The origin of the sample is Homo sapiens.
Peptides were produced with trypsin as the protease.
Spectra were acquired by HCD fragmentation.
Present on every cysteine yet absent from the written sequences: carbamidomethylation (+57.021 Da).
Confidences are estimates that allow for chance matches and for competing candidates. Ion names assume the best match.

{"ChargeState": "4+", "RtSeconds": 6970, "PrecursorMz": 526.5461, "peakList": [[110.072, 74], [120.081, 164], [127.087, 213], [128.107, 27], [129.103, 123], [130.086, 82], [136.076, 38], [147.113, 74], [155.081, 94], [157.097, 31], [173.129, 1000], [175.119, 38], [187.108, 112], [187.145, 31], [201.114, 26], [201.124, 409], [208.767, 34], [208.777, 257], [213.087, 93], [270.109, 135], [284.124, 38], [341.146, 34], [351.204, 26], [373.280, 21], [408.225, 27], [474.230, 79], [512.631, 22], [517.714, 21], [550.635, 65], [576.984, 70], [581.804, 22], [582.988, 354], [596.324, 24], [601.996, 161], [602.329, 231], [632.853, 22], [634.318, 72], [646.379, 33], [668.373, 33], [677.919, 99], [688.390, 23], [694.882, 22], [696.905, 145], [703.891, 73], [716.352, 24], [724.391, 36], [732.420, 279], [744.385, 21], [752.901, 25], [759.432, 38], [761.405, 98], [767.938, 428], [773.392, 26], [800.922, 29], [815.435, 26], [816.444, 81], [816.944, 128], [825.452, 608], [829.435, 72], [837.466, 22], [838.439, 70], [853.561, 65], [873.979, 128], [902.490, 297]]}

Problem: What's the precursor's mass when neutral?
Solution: 2102.155 Da [(m/z − 1.00728) × 4].

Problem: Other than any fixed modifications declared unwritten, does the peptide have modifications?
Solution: Negative.

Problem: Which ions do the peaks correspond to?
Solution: 147.113 [y1 +K], 373.280 [y3 +LL], 187.145 [y3^2+], 646.379 [y10^2+], 696.905 [y11^2+ +T], 732.420 [y12^2+ +A], 767.938 [y13^2+ +A], 825.452 [y14^2+ +D], 550.635 [y14^3+], 873.979 [y15^2+ +P], 582.988 [y15^3+], 902.490 [y16^2+ +G], 601.996 [y16^3+], 201.124 [b2 +SL], 129.103 [y1-H2O], 130.086 [y1-NH3], 688.390 [y11-NH3^2+], 759.432 [y13-NH3^2+], 816.444 [y14-H2O^2+], 816.944 [y14-NH3^2+], 173.129 [a2], 127.087 [int(GP-CO)], 155.081 [int(GP)], 157.097 [int(VG)], 213.087 [int(PD)], 270.109 [int(GPD)], 284.124 [int(PDA)], 341.146 [int(GPDA)], 136.076 [imm Y], 602.329 [y16^3+ isotope]

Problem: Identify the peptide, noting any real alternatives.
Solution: SLVGPDAATIRSQYRDLLK
Est. probability: 99%
Next best: none found

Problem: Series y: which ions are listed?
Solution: y1, y3, y10, y11, y12, y13, y14, y15 and y16.